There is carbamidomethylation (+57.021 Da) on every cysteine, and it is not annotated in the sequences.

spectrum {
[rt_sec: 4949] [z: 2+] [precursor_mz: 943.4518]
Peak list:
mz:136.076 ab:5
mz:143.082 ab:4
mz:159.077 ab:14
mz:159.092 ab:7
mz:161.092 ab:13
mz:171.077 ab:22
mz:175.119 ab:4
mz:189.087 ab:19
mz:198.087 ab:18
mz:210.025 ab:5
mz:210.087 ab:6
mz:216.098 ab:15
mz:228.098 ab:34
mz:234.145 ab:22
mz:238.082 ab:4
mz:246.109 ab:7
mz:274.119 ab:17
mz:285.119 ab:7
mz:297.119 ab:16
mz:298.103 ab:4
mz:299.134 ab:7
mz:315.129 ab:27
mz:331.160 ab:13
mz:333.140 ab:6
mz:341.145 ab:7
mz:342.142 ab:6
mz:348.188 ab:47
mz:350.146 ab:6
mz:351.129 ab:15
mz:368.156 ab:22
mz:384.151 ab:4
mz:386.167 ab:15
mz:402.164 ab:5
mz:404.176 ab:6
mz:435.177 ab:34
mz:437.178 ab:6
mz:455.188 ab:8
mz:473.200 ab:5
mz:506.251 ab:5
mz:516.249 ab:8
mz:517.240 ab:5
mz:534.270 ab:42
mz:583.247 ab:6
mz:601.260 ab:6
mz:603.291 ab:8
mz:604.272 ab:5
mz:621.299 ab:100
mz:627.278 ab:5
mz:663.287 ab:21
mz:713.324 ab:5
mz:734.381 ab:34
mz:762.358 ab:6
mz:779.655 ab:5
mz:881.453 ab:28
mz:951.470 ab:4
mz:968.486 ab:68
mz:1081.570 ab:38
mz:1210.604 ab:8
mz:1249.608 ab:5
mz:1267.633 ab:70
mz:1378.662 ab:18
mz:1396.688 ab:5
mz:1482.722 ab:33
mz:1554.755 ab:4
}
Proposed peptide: STGSASQGEISFLSWNSK (0.99)
PTMs: none
Chemical formula: C81H124N22O30
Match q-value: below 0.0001
Protein's organism: Cajanus cajan
Stretches of unproven order: S1-T2, S6-Q7, S17-K18
Ion assignments:
159.08,int(TG)
159.09,imm W
161.09,a2
171.08,b2-H2O
189.09,b2
198.09,int(SQ-H2O)
216.10,int(SQ)
228.10,b3-H2O
234.15,y2
246.11,b3
274.12,int(SW)
315.13,b4-H2O
331.16,y3-NH3
333.14,b4
348.19,y3
386.17,b5-H2O
402.16,int(SQGE)
404.18,b5
473.20,b6-H2O
517.24,y4-NH3
534.27,y4
601.26,b7-H2O
603.29,y5-H2O
604.27,y5-NH3
621.30,y5
734.38,y6
881.45,y7
968.49,y8
1081.57,y9
1210.60,y10
1267.63,y11
1378.66,y12-NH3
1482.72,y13

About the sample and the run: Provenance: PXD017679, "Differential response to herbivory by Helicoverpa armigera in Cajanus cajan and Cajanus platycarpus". In terms of species, the sample is from Cajanus cajan. Conditions of this sample: material: leaf. Peptides were generated by digestion with trypsin. Analysis was carried out on Q Exactive HF.